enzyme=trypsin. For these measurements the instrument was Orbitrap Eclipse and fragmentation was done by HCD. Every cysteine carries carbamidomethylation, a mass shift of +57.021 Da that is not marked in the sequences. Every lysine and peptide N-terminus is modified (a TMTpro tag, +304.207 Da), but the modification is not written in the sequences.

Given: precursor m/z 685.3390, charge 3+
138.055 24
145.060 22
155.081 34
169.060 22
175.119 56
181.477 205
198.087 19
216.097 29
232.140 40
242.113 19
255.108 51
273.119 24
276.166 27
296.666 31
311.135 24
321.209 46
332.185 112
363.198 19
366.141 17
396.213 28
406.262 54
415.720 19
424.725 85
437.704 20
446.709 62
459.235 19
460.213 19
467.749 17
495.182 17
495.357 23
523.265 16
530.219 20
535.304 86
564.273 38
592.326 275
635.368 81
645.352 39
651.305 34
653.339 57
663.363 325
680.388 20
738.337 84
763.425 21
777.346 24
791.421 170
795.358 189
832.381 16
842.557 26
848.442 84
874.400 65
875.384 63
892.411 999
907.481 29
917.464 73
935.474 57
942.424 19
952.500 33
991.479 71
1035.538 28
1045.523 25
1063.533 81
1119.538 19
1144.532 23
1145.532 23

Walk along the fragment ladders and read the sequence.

The precursor m/z of 685.3390 at charge 3+ translates to a neutral mass of 2052.995 Da.

y ions read from the C-terminal end; the starting point is water plus a proton (19.018):
y1 175.119: +156.101 = R
y2 276.166: +101.047 = T
y3 363.198: +87.032 = S
y5 564.273: +201.075 = maybe N + S; order not shown
y6 651.305: +87.032 = S
y7 738.337: +87.032 = S
y8 795.358: +57.021 = G
y9 892.411: +97.053 = P
y10 991.479: +99.068 = V
y11 1119.538: +128.059 = Q
Last y ion to MH+: 934.46 = a stretch that the mass alone does not identify

b series (read from the N-terminus; start 1.007, a proton):
b1 406.262: +405.255 = T with the terminal +304.21
b2 535.304: +129.042 = E
b3 592.326: +57.022 = G
b4 663.363: +71.037 = A
b5 791.421: +128.058 = Q
b6 848.442: +57.021 = G
b7 935.474: +87.032 = S
b8 1063.533: +128.059 = Q

Result: TEGAQGSQVPGSS[gap 201.075]STR, incomplete where a mass is shown.

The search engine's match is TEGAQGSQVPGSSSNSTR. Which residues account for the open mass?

SN accounts for the 201.075 gap (calc. 201.075).
Peptide mass: 2053.000 Da (calculated).

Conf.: 99%
Fragment ions: GS internal = 145.060, PG internal = 155.081, y1 = 175.119, SQ-H2O internal = 198.087, SQ internal = 216.097, PGS internal = 242.113, QGS-H2O internal = 255.108, QGS internal = 273.119, y2 = 276.166, y3 = 363.198, b1 = 406.262, y9-H2O(2+) = 437.704, y9(2+) = 446.709, y4-H2O = 459.235, y4-NH3 = 460.213, PGSSSN internal = 530.219, b2 = 535.304, y5 = 564.273, b3 = 592.326, a4 = 635.368, b4-H2O = 645.352, y6 = 651.305, b4 = 663.363, y7 = 738.337, a5 = 763.425, y8-H2O = 777.346, b5 = 791.421, y8 = 795.358, b6 = 848.442, y9-H2O = 874.400, y9-NH3 = 875.384, y9 = 892.411, a7 = 907.481, b7-H2O = 917.464, b7 = 935.474, y10 = 991.479, a8 = 1035.538, b8-H2O = 1045.523, b8 = 1063.533, y11 = 1119.538